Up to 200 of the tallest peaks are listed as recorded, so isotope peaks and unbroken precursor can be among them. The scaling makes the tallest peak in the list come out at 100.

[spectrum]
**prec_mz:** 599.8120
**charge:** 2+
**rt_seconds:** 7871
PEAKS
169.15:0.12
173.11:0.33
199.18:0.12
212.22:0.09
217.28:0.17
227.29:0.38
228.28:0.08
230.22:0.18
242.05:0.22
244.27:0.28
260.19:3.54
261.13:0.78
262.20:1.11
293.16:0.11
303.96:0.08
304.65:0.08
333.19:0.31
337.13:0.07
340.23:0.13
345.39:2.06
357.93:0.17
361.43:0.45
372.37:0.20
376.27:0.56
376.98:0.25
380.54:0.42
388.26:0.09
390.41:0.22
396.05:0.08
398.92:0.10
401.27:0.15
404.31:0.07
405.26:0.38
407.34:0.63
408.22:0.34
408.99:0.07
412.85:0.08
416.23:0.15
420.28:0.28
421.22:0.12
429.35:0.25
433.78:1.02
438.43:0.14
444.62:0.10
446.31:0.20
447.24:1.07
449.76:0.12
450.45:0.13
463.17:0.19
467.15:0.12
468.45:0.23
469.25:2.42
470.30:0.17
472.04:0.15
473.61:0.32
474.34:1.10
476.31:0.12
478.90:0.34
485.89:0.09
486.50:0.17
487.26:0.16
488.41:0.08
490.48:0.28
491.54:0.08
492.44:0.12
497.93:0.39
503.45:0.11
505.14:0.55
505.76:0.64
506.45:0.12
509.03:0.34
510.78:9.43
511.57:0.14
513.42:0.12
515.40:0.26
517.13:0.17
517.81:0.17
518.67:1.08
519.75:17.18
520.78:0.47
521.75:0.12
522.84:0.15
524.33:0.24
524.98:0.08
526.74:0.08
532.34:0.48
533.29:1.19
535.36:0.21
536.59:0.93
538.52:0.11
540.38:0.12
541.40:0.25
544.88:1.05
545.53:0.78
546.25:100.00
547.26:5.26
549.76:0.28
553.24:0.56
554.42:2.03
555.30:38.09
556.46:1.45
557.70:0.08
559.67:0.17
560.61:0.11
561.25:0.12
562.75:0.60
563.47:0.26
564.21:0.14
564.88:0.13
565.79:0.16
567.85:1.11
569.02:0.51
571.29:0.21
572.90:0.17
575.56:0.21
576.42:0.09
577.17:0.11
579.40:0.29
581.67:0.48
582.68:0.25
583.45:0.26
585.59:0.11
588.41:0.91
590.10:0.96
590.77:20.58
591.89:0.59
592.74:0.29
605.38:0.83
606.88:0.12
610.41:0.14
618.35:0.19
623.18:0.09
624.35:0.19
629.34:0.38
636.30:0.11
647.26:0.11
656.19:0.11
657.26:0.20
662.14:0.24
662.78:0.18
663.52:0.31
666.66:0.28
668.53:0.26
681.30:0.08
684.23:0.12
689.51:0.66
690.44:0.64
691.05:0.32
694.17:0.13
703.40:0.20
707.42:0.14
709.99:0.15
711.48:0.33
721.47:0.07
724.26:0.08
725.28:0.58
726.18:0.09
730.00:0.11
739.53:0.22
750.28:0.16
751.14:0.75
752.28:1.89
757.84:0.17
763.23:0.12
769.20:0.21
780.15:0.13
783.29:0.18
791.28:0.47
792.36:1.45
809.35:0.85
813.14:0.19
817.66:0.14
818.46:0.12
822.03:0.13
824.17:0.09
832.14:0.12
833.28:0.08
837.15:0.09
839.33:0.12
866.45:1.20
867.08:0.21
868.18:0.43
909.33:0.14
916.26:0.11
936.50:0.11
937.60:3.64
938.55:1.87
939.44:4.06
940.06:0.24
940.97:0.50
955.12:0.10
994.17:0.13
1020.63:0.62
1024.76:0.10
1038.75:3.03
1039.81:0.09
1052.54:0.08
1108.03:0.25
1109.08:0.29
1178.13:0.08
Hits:
1. [TMT6plex]-MIMFGGATAA	good, 90%
Chemical formula: C50[13C]4H88N11[15N]O14S2 | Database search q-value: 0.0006
Fragment assignments:
937.60 → b(7)
1038.75 → b(8)
590.77 → p-18^2
938.55 → b(7)+i
1039.81 → b(8)+i

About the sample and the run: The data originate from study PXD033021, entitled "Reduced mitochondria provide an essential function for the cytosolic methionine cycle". The sample was obtained from Paratrimastix pyriformis. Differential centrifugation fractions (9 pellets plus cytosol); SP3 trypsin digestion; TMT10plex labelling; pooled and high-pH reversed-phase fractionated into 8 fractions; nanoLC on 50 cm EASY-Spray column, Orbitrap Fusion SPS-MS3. Experimental condition: material: cells; tmt channels: differential centrifugation subcellular fractions (LOPIT). Digestion was done with trypsin. Data were collected with CID fragmentation on Orbitrap Fusion. Fragment m/z values are accurate only to about 0.5.